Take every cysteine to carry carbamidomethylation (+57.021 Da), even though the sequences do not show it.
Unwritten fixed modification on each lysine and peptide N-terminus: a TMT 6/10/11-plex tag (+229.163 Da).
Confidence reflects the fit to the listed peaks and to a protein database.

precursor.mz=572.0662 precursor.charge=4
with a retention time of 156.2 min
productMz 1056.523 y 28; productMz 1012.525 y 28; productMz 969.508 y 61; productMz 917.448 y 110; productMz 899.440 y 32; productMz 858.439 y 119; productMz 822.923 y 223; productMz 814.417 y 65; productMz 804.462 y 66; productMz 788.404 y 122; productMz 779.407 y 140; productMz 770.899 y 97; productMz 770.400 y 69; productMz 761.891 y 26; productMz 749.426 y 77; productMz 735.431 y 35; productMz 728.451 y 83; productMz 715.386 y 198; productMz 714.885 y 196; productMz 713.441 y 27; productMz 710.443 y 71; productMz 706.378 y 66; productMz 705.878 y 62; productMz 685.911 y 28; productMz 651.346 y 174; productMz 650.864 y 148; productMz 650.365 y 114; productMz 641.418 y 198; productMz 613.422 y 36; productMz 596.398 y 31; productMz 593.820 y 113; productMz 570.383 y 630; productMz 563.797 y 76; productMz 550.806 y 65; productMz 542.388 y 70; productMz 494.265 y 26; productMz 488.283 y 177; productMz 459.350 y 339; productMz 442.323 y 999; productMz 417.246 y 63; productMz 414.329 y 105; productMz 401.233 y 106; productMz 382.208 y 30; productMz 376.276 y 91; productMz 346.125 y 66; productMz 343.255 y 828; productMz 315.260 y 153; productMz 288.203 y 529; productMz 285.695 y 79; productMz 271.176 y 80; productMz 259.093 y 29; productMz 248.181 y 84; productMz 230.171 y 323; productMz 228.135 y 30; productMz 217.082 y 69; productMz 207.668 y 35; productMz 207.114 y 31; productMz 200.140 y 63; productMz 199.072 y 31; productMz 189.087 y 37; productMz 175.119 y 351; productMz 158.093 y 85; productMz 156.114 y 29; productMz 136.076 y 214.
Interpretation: LVQASEELLREHYAELR
Certainty: firm, 99%
Modifications: only the fixed ones | Formula: C98[13C]4H166N27[15N]O31 | Intensity explained: 85% | Bonds covered: 15 of 16 | Source protein: Nucleoside diphosphate kinase 3 (NME3, Q13232) | Protein positions: 57-73 | Protein's organism: Homo sapiens | Observed mass: 2284.236 Da | Order taken from the database: L9-R10
Marked peaks: immonium Y = 136.08; y1-NH3 = 158.09; y1 = 175.12; int SE-CO = 189.09; int SE-H2O = 199.07; int VQ-CO = 200.14; int SE = 217.08; int VQ = 228.14; whole tag = 230.17; int EE = 259.09; y2-NH3 = 271.18; y2 = 288.20; a1 = 315.26; b1 = 343.26; int SEE = 346.13; a2 = 414.33; y3 = 417.25; b2 = 442.32; y4 = 488.28; a3 = 542.39; b3 = 570.38; y9 2+ = 593.82; a4 = 613.42; b4 = 641.42; y10 2+ = 650.37; y10 2+ 13C = 650.86; y5 = 651.35; y11-H2O 2+ = 705.88; y11-H2O 2+ 13C = 706.38; b5-H2O = 710.44; y11 2+ = 714.89; y11 2+ 13C = 715.39; b5 = 728.45; b11 2+ = 749.43; y6-H2O = 770.40; y12-NH3 2+ = 770.90; y12 2+ = 779.41; y6 = 788.40; y13 2+ = 822.92; y14 2+ = 858.44; y7-H2O = 899.44; y7 = 917.45; b7-NH3 = 969.51; y8-NH3 = 1056.52

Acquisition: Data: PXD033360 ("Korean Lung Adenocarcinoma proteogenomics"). Sample source (organism): Homo sapiens. Recorded for this sample: material: lung tissue; clinical group: never-smoker lung adenocarcinoma without EGFR or ALK alteration; extract: tryptic peptides, high-pH reversed-phase fraction, global proteome; fraction: 12. Protein digestion was performed with trypsin. Spectra were recorded on Q Exactive using HCD fragmentation.